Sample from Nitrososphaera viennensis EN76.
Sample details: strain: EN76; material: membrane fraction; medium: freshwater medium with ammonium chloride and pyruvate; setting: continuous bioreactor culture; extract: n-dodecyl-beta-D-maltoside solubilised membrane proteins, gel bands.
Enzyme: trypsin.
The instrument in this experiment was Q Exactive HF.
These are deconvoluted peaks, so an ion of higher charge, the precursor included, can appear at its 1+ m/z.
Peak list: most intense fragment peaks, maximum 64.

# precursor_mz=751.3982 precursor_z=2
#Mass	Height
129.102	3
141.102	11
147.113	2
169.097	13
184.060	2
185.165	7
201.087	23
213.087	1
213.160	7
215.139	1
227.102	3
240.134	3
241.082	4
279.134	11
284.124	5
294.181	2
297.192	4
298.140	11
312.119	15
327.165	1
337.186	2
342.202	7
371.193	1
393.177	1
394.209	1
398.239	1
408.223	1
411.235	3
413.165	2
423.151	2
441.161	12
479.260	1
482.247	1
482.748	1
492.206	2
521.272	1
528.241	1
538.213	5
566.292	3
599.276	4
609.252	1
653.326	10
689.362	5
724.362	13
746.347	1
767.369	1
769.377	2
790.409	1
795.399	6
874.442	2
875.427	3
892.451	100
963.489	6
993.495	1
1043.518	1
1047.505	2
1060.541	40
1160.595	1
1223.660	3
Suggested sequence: LVELGAETPAKNPY
Conf.: 0.90
Monoisotopic mass: 1500.7824 Da | Precursor mass error: -0.4 ppm | Bonds covered: 8 of 13 | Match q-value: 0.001 | Cleavage: one end was not made by the enzyme | Order taken from the database: L1-V2, G5-E7, P9-A10, P13-Y14
Fragment ions:
a2: 185.165
b2: 213.160
y2: 279.134
b3: 342.202
y3: 393.177
y4: 521.272
y6: 689.362
y7: 790.409
y10: 1047.505
y11: 1160.595
b12: 1223.660